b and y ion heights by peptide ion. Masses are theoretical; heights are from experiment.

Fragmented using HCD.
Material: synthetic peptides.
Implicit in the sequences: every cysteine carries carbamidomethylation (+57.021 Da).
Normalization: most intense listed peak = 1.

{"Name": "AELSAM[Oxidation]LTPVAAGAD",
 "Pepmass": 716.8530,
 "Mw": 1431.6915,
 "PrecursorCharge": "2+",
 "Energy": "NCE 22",
 "x": [134.04, 201.09, 205.08, 262.10, 314.17, 333.14, 401.20, 404.18, 472.24, 600.30, 619.28, 701.35, 732.36, 833.41, 961.47, 1029.53, 1032.50, 1100.57, 1171.60, 1228.62],
 "h": [0.148, 0.057, 0.318, 0.398, 0.057, 0.296, 0.045, 0.330, 0.045, 1.000, 0.125, 0.273, 0.261, 0.511, 0.091, 0.330, 0.045, 0.261, 0.239, 0.171],
 "ion": ["y_1+", "b_2+", "y_2+", "y_3+", "b_3+", "y_4+", "b_4+", "y_5+", "b_5+", "y_7+", "b_6+", "y_8+", "b_7+", "b_8+", "y_10+", "b_10+", "y_11+", "b_11+", "b_12+", "b_13+"]}

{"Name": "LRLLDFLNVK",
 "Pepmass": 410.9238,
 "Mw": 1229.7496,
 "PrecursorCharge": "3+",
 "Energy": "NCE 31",
 "x": [147.11, 246.18, 270.19, 306.20, 310.69, 360.22, 383.28, 473.31, 496.36, 559.34, 611.39, 620.38, 735.40, 758.46],
 "h": [0.200, 0.210, 0.380, 0.040, 0.040, 0.490, 0.470, 0.590, 0.260, 0.020, 1.000, 0.280, 0.150, 0.230],
 "ion": ["y_1+", "y_2+", "b_2+", "b_5++", "y_5++", "y_3+", "b_3+", "y_4+", "b_4+", "y_9++", "b_5+", "y_5+", "y_6+", "b_6+"]}

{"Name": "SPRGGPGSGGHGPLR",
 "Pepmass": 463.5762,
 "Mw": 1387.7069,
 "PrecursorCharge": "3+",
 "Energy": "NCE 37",
 "x": [175.12, 185.09, 288.20, 290.17, 305.16, 318.68, 341.19, 347.19, 385.26, 390.71, 442.28, 455.24, 474.23, 502.74, 524.77, 579.34, 609.31, 636.36, 651.34, 693.38, 696.34, 753.36, 810.39, 837.43],
 "h": [0.280, 0.010, 0.010, 0.330, 0.030, 0.050, 0.040, 0.060, 0.230, 0.040, 1.000, 0.200, 0.050, 0.060, 0.030, 0.130, 0.160, 0.080, 0.010, 0.120, 0.040, 0.080, 0.460, 0.080],
 "ion": ["y_1+", "b_2+", "y_2+", "y_5++", "b_7++", "y_6++", "b_3+", "y_7++", "y_3+", "y_8++", "y_4+", "b_5+", "b_11++", "b_12++", "y_12++", "y_5+", "b_7+", "y_6+", "y_14++", "y_7+", "b_8+", "b_9+", "b_10+", "y_9+"]}

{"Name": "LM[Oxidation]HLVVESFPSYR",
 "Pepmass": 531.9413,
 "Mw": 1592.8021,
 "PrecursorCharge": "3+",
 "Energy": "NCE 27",
 "x": [175.12, 261.64, 305.67, 335.17, 338.18, 355.21, 398.19, 419.73, 425.21, 463.24, 511.27, 522.27, 610.34, 669.34, 709.41, 756.37, 838.45, 885.41, 925.48, 984.48],
 "h": [0.020, 0.340, 0.020, 0.040, 0.020, 0.020, 0.020, 0.020, 0.080, 0.040, 0.070, 1.000, 0.160, 0.080, 0.080, 0.150, 0.050, 0.060, 0.100, 0.010],
 "ion": ["y_1+", "y_4++", "b_5++", "y_5++", "y_2+", "b_6++", "b_3+", "b_7++", "y_3+", "b_8++", "b_4+", "y_4+", "b_5+", "y_5+", "b_6+", "y_6+", "b_7+", "y_7+", "b_8+", "y_8+"]}

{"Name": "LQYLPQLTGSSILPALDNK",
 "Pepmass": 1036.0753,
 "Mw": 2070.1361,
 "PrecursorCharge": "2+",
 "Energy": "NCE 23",
 "x": [147.11, 242.15, 261.16, 376.18, 405.21, 489.27, 518.30, 657.36, 743.41, 770.44, 777.43, 833.97, 856.49, 915.50, 957.54, 970.56, 1014.56, 1057.59, 1101.59, 1114.61, 1215.66, 1301.71, 1328.74, 1414.79, 1553.85],
 "h": [0.040, 0.250, 0.110, 0.130, 0.610, 0.050, 0.600, 1.000, 0.040, 0.260, 0.540, 0.160, 0.170, 0.200, 0.130, 0.170, 0.180, 0.660, 0.140, 0.230, 0.210, 0.090, 0.040, 0.330, 0.770],
 "ion": ["y_1+", "b_2+", "y_2+", "y_3+", "b_3+", "y_4+", "b_4+", "y_6+", "b_6+", "y_7+", "y_15++", "y_16++", "b_7+", "y_17++", "b_8+", "y_9+", "b_9+", "y_10+", "b_10+", "y_11+", "y_12+", "b_12+", "y_13+", "b_13+", "y_15+"]}

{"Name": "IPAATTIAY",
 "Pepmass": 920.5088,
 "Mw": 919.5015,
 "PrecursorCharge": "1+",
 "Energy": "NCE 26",
 "x": [211.14, 253.12, 282.18, 353.22, 366.20, 454.27, 555.31, 568.30, 639.33, 668.40, 739.43, 807.42],
 "h": [0.043, 0.043, 0.085, 0.192, 0.032, 0.330, 0.958, 0.032, 0.043, 1.000, 0.734, 0.170],
 "ion": ["b_2+", "y_2+", "b_3+", "b_4+", "y_3+", "b_5+", "b_6+", "y_5+", "y_6+", "b_7+", "b_8+", "y_8+"]}

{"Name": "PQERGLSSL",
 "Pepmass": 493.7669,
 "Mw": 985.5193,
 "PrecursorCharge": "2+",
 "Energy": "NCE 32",
 "x": [132.10, 219.13, 226.12, 256.13, 284.65, 306.17, 341.19, 355.16, 384.70, 428.22, 511.26, 568.28, 632.37, 681.37, 761.42, 768.40, 855.43, 889.47],
 "h": [0.380, 0.440, 0.220, 0.020, 0.040, 0.050, 0.150, 0.030, 0.280, 0.170, 0.060, 0.080, 0.110, 0.300, 0.660, 0.340, 0.280, 1.000],
 "ion": ["y_1+", "y_2+", "b_2+", "b_4++", "b_5++", "y_3+", "b_6++", "b_3+", "b_7++", "b_8++", "b_4+", "b_5+", "y_6+", "b_6+", "y_7+", "b_7+", "b_8+", "y_8+"]}

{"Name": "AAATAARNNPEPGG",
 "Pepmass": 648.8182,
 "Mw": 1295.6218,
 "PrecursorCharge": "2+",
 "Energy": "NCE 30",
 "x": [143.08, 214.12, 230.11, 315.17, 386.20, 421.22, 456.21, 469.74, 534.27, 613.34, 727.38, 840.40, 841.43, 911.43, 982.47, 1067.52, 1083.52, 1154.55],
 "h": [0.060, 0.050, 1.000, 0.030, 0.020, 0.040, 0.030, 0.010, 0.010, 0.010, 0.010, 0.020, 0.150, 0.050, 0.030, 0.580, 0.020, 0.010],
 "ion": ["b_2+", "b_3+", "y_3+", "b_4+", "b_5+", "b_9++", "y_5+", "b_10++", "b_11++", "b_7+", "b_8+", "y_8+", "b_9+", "y_9+", "y_10+", "b_11+", "y_11+", "y_12+"]}

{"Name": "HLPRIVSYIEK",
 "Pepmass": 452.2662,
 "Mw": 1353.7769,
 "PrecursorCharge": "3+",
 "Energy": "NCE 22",
 "x": [147.11, 251.15, 252.66, 276.16, 358.73, 483.78, 540.32, 552.82, 604.84, 609.37, 639.33, 966.55],
 "h": [0.200, 0.380, 0.030, 0.070, 0.030, 0.190, 0.240, 1.000, 0.490, 0.320, 0.030, 0.060],
 "ion": ["y_1+", "b_2+", "b_4++", "y_2+", "b_6++", "b_8++", "b_9++", "y_9++", "b_10++", "y_10++", "y_5+", "b_8+"]}

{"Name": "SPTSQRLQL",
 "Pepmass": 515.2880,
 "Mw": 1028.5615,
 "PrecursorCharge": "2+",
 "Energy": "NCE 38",
 "x": [132.10, 185.09, 260.16, 286.14, 329.17, 471.77, 529.35, 744.44, 770.42, 845.48, 898.47, 942.54],
 "h": [0.070, 0.260, 0.040, 0.040, 0.020, 0.060, 0.090, 0.790, 0.040, 1.000, 0.020, 0.050],
 "ion": ["y_1+", "b_2+", "y_2+", "b_3+", "b_6++", "y_8++", "y_4+", "y_6+", "b_7+", "y_7+", "b_8+", "y_8+"]}

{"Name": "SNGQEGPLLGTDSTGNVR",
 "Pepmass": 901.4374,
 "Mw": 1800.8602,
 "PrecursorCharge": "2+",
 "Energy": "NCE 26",
 "x": [175.12, 202.08, 259.10, 274.19, 387.16, 388.23, 445.25, 516.20, 546.30, 573.23, 615.33, 633.33, 643.84, 708.36, 748.36, 772.39, 783.36, 800.90, 849.41, 896.45, 906.43, 953.47, 1019.51, 1132.60, 1229.65, 1286.67, 1415.71],
 "h": [0.060, 0.040, 0.050, 0.020, 0.080, 0.020, 0.050, 0.120, 0.040, 0.030, 0.060, 0.100, 0.050, 0.030, 0.110, 0.050, 0.070, 0.070, 0.110, 0.130, 1.000, 0.020, 0.320, 0.040, 0.300, 0.460, 0.200],
 "ion": ["y_1+", "b_2+", "b_3+", "y_2+", "b_4+", "y_3+", "y_4+", "b_5+", "y_5+", "b_6+", "y_12++", "y_6+", "y_13++", "y_14++", "y_7+", "y_15++", "b_8+", "y_16++", "y_8+", "b_9+", "y_9+", "b_10+", "y_10+", "y_11+", "y_12+", "y_13+", "y_14+"]}

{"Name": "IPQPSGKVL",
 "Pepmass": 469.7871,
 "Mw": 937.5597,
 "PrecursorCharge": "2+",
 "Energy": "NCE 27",
 "x": [132.10, 211.14, 231.17, 339.20, 354.71, 364.72, 404.24, 413.25, 416.29, 503.32, 580.31, 600.37, 708.40, 728.43, 807.47, 825.48],
 "h": [0.050, 0.080, 0.070, 0.110, 0.030, 0.020, 0.170, 1.000, 0.020, 0.030, 0.070, 0.640, 0.140, 0.060, 0.040, 0.090],
 "ion": ["y_1+", "b_2+", "y_2+", "b_3+", "b_7++", "y_7++", "b_8++", "y_8++", "y_4+", "y_5+", "b_6+", "y_6+", "b_7+", "y_7+", "b_8+", "y_8+"]}